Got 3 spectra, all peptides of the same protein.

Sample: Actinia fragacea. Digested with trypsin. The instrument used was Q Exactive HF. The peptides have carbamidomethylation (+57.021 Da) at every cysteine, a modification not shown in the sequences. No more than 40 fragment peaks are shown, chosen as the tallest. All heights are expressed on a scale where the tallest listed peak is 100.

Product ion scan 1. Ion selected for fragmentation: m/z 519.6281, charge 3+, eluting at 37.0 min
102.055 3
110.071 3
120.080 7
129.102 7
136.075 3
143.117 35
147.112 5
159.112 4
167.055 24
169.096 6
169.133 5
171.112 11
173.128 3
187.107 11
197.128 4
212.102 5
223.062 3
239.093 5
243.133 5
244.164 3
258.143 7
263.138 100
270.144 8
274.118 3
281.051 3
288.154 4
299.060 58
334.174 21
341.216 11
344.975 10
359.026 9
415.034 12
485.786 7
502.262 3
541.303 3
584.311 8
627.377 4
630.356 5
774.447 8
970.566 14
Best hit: AVSSLEPVFGTKPPK (almost certain, 99%)
Peak assignments: 102.06 (immonium E), 120.08 (immonium F), 129.10 (y(1)-H2O), 143.12 (a(2)), 147.11 (y(1)), 171.11 (b(2)), 244.16 (y(2)), 258.14 (b(3)), 270.14 (internal SSL-H2O), 288.15 (internal SSL), 341.22 (y(3)), 485.79 (y(9)++), 502.26 (internal PVFGT), 541.30 (y(10)-H2O++), 627.38 (y(6)), 630.36 (internal PVFGTK), 774.45 (y(7)), 970.57 (y(9))

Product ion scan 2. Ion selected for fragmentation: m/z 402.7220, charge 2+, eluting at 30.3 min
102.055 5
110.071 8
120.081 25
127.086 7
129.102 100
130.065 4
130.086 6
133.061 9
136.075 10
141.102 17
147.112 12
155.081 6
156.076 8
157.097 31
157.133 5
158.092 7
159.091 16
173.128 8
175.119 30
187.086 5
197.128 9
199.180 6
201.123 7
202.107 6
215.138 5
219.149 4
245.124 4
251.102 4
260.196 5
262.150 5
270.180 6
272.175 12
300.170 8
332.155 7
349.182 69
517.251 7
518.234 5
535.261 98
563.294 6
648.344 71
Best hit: GVLWSSR (almost certain, 99%)
Peak assignments: 129.10 (a(2)), 157.10 (b(2)), 158.09 (y(1)-NH3), 159.09 (immonium W), 175.12 (y(1)), 245.12 (y(2)-NH3), 262.15 (y(2)), 270.18 (b(3)), 272.18 (internal LW-CO), 300.17 (internal LW), 332.16 (y(3)-NH3), 349.18 (y(3)), 517.25 (y(4)-H2O), 518.23 (y(4)-NH3), 535.26 (y(4)), 648.34 (y(5))

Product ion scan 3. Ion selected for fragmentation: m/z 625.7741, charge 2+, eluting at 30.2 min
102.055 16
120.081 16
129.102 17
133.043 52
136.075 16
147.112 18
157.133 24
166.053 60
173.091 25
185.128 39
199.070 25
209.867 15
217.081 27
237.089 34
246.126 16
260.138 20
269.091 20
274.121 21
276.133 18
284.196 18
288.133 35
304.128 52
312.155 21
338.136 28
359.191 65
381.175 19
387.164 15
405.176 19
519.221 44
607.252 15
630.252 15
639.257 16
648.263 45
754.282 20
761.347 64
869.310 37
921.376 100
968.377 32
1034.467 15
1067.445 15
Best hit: ESICLECPDK (almost certain, 99%)
Peak assignments: 102.06 (a(1)), 129.10 (y(1)-H2O), 133.04 (immonium C(cam)), 147.11 (y(1)), 199.07 (b(2)-H2O), 217.08 (b(2)), 246.13 (internal IC-CO), 274.12 (internal IC), 312.16 (b(3)-H2O), 359.19 (y(3)), 381.18 (y(6)++), 519.22 (y(4)), 630.25 (y(5)-H2O), 648.26 (y(5)), 761.35 (y(6)), 921.38 (y(7)), 1034.47 (y(8))

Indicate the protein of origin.
Deleted in malignant brain tumors 1 protein-like (LOC116299620, A0A6P8IDD0, Actinia tenebrosa).